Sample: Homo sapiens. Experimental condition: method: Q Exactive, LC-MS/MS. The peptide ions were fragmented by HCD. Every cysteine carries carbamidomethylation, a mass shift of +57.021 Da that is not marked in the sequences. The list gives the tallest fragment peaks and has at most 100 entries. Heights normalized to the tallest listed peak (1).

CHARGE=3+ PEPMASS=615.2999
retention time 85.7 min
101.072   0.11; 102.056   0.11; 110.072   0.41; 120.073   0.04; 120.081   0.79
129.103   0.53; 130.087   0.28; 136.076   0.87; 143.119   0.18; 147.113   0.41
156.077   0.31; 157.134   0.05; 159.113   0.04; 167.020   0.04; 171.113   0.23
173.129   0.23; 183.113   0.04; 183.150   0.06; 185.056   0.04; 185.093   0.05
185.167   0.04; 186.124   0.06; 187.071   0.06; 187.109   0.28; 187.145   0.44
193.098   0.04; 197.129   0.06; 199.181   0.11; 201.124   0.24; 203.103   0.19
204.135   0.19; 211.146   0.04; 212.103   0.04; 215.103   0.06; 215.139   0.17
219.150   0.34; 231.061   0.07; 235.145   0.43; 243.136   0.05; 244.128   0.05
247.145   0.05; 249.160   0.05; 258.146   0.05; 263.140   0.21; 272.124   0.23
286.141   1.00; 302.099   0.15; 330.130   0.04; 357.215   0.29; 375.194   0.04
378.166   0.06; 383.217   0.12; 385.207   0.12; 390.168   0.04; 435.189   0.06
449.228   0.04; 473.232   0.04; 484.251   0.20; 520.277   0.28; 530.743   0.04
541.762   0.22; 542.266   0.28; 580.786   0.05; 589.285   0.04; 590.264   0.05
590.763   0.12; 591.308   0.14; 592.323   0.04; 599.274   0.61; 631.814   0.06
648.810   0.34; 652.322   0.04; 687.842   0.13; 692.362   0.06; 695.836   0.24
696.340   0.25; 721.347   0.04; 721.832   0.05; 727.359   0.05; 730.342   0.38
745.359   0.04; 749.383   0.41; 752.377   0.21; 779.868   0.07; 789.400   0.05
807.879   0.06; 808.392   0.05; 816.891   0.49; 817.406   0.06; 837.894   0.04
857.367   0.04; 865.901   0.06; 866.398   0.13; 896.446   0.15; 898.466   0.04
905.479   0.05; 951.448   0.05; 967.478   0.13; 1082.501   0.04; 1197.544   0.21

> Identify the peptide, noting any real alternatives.
LGDVYVN(+0.98)DAFGTAHRAH [almost certain]

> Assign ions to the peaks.
  110.072 H immonium
  120.081 F immonium
  136.076 Y immonium
  143.119 a2
  156.077 y1
  171.113 b2
  187.071 internal DA
  187.109 internal DV-CO
  215.103 internal DV
  231.061 internal N(+0.98)D
  235.145 internal VY-CO
  258.146 a3
  263.140 internal VY
  272.124 internal GDV
  286.141 b3
  302.099 internal N(+0.98)DA
  330.130 internal VN(+0.98)D
  357.215 a4
  375.194 y7^2
  378.166 internal DVY
  383.217 y3
  385.207 b4
  435.189 internal GDVY
  484.251 y9^2
  520.277 y4
  541.762 y10^2
  542.266 y10^2 M+1
  590.264 y11-H2O^2
  590.763 y11-NH3^2
  591.308 y5
  599.274 y11^2
  648.810 y12^2
  692.362 y6
  721.832 y13-NH3^2
  730.342 y13^2
  749.383 y7
  779.868 y14^2
  865.901 y16^2
  896.446 y8
  967.478 y9
  1197.544 y11

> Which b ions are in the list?
b2, b3 and b4.

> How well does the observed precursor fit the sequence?
Error in ppm: +7.0 (calculated m/z 615.2956).